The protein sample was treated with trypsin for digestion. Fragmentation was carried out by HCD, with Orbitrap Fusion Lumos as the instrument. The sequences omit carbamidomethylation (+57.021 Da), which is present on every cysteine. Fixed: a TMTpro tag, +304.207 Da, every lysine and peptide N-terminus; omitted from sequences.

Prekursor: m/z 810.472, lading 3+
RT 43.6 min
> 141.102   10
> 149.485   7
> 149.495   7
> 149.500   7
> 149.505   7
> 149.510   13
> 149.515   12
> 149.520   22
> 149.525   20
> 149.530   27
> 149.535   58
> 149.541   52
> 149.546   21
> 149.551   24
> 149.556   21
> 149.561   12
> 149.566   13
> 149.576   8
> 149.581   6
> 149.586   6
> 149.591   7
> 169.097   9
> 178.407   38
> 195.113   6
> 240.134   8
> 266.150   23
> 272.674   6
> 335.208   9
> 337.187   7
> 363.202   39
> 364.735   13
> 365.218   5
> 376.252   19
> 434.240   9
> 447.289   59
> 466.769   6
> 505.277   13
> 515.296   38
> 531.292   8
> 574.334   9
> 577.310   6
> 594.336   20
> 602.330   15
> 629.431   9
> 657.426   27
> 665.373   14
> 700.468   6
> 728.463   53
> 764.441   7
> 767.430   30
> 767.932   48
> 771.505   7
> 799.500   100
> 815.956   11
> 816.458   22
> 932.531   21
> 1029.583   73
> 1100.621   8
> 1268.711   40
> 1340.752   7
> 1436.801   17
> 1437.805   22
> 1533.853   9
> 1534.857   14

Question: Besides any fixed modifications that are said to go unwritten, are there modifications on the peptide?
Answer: No reportable modification.

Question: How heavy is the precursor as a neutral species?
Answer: Result 2428.394 Da; calc: (m/z − 1.00728) × 3.

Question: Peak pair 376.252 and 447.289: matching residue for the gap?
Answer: The separation is 71.037, consistent with alanine (A) at residue mass 71.037.

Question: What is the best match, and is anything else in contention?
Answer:
#1 AAPLAAPPPAPAAPPAVAPPAGPR	0.99

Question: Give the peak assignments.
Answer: 799.500 (b6); 1029.583 (y11); 447.289 (b2); 728.463 (b5); 767.932 (y17++ isotope); 1268.711 (y14); 363.202 (APPP internal); 515.296 (y11++); 767.430 (y17++); 657.426 (b4); 266.150 (APP internal); 1437.805 (y16 isotope); 932.531 (y10); 594.336 (y6); 376.252 (b1); 1436.801 (y16); 665.373 (y7); 1534.857 (y17 isotope); 505.277 (PPAPAA internal); 815.956 (y18++); 141.102 (AP-CO internal); 434.240 (PPAPA internal); 169.097 (AP internal); 1533.853 (y17); 629.431 (a4); 240.134 (AAP internal); 1100.621 (y12); 531.292 (PPPAPA internal); 337.187 (AAPP internal); 771.505 (a6); 764.441 (y8); 466.769 (y10++); 577.310 (y6-NH3); 195.113 (PP internal); 700.468 (a5); 365.218 (PPAV internal)

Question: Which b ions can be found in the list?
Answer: b1, b2, b4, b5 and b6.

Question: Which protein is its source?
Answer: Sterile alpha motif domain-containing protein 1 (SAMD1, Q6SPF0), residues 174 to 197.